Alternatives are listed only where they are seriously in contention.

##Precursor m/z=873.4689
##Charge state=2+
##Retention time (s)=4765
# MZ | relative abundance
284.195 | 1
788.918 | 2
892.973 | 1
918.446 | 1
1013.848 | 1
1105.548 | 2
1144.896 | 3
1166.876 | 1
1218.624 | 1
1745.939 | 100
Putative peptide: GLLPFLDTLDAGVASEK - 0.60
Measured neutral mass: 1744.923 Da
Fragment matches: 1745.939: p | 1105.548: y11 | 1218.624: y12 | 284.195: b3

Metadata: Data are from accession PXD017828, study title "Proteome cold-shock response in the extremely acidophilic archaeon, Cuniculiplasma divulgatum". The sample derives from Cuniculiplasma divulgatum. Conditions of this sample: strain: S5 (JCM 30642T); material: cells; medium: modified DSMZ medium 88. Protein cleavage by trypsin.